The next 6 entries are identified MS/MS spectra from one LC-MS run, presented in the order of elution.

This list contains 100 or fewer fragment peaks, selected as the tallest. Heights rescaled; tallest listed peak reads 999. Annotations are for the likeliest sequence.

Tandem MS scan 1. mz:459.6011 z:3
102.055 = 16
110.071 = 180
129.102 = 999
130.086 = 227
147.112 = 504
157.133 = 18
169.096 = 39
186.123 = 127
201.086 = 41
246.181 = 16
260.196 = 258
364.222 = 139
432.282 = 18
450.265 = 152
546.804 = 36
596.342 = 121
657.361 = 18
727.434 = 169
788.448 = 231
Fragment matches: 147.112 = y1 +K | 246.181 = y2 +V | 727.434 = y7 | 364.222 = y7²⁺ | 546.804 = y10²⁺ +VEH | 596.342 = y11²⁺ +V | 186.123 = b2 +GK | 129.102 = y1-H2O | 130.086 = y1-NH3 | 169.096 = b2-NH3 | 201.086 = internal AE | 102.055 = immonium E | 110.071 = immonium H
Call: GKVVEHPAAELVK (prob. 90%)
Mass error: -0.6 ppm; Matched intensity: 79%; Species: Pseudomonas putida; Order taken from the database: G1-K2, V4-H6, P7-L11

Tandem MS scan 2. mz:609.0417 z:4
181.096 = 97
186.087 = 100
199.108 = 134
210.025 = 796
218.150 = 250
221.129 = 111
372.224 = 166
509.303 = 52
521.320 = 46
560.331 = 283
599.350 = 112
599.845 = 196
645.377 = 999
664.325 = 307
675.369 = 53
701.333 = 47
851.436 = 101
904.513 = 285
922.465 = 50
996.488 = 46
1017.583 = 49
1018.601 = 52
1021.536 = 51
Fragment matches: 372.224 = y3 +PQK | 599.350 = y5 +LN | 851.436 = y7 +HD | 922.465 = y8 +A | 1021.536 = y9 +V | 664.325 = y17³⁺ | 186.087 = b2 +NA
Call: NAEQPDDKNDWVVAHDLNPQK (prob. 90%)
Mass error: +0.8 ppm; Matched intensity: 20%; Species: Pseudomonas putida; Order taken from the database: N1-A2, E3-Q4, P5-V12, H15-D16, L17-N18, P19-K21

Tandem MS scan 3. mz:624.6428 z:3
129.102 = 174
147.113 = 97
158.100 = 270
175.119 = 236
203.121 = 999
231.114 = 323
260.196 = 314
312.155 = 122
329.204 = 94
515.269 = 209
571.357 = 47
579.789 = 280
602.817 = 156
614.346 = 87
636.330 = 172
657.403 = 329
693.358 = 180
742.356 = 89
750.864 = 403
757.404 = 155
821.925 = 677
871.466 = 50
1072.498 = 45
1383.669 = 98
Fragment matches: 175.119 = y1 +R | 657.403 = y5 | 329.204 = y5²⁺ | 515.269 = y9²⁺ | 579.789 = y10²⁺ +E | 636.330 = y11²⁺ +L | 693.358 = y12²⁺ +N | 750.864 = y13²⁺ +D | 742.356 = y13-NH3²⁺ | 231.114 = a2
Call: [Gln->pyro-Glu]-QFLDNLEGEADPEKKR (prob. 90%)
Mass error: +0.2 ppm; Matched intensity: 41%; Species: Pseudomonas putida; Order taken from the database: Q1-L3, G8-D11, P12-K15

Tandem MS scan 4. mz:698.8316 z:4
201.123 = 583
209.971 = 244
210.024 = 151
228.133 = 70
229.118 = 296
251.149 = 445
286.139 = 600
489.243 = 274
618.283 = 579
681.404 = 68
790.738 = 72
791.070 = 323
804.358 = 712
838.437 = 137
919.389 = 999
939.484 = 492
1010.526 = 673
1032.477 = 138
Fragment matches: 489.243 = y4 | 618.283 = y5 +E | 804.358 = y6 +W | 919.389 = y7 +D | 1032.477 = y8 +I | 228.133 = b2 +IN | 201.123 = internal LS | 229.118 = internal ID | 251.149 = internal HL
Call: INGAVGNYNAHLSAYSQIDWEENAR (prob. 90%)
Mass error: +0.8 ppm; Matched intensity: 60%; Species: Pseudomonas putida; Order taken from the database: I1-N2, G3-Q17, E22-R25

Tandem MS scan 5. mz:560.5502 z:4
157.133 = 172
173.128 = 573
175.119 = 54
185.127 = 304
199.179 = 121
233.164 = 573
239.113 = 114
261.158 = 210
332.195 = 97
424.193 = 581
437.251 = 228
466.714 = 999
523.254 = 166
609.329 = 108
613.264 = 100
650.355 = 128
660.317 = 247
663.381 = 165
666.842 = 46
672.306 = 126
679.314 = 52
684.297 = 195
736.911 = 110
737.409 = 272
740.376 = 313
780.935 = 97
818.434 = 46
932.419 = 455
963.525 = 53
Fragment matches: 175.119 = y1 +R | 437.251 = y3 +VY | 650.355 = y5 +NV | 963.525 = y8 +ELA | 780.935 = y14²⁺ | 239.113 = b2 +TH | 424.193 = b4 +GQ | 679.314 = b7 +PAS
Call: THGQPASPTTLGKELANVVYR (prob. 90%)
Mass error: -1.8 ppm; Matched intensity: 19%; Species: Pseudomonas putida; Order taken from the database: T1-H2, G3-Q4, P5-S7, P8-K13, E14-A16, N17-V18, V19-Y20

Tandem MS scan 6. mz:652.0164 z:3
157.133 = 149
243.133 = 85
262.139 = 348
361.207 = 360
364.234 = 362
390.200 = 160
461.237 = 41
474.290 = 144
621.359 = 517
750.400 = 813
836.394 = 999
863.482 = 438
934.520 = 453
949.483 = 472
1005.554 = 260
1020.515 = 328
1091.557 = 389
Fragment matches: 262.139 = y2 +DK | 361.207 = y3 +V | 474.290 = y4 +L | 621.359 = y5 +F | 750.400 = y6 +E | 863.482 = y7 +I | 934.520 = y8 +A | 1005.554 = y9 +A | 364.234 = b3 +LLH | 836.394 = b7 | 949.483 = b8 +I | 1020.515 = b9 +A | 1091.557 = b10 +A | 243.133 = internal EI | 390.200 = internal IEF | 461.237 = internal AIEF
Call: LLHPMDEIAAIEFLVDK (prob. 99%)
Mass error: -0.4 ppm; Matched intensity: 98%; Species: Pseudomonas putida; Order taken from the database: L1-H3, P4-E7, D16-K17

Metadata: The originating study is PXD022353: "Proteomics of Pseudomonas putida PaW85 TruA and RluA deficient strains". organism=Pseudomonas putida KT2440. The study asks how loss of the tRNA pseudouridine synthases TruA or RluA changes the proteome of Pseudomonas putida, in relation to an elevated mutation frequency. Wild-type, truA deletion and rluA deletion strains were grown in three independent cultures each to mid-log phase and compared by label-free whole-cell proteomics. The sample: strain: PaW85 (KT2440 isogenic); material: whole cells; genotype: wild type; medium: M9 glucose + casamino acids; time: mid-log phase. Protein cleavage by trypsin. Source instrument: LTQ Orbitrap XL.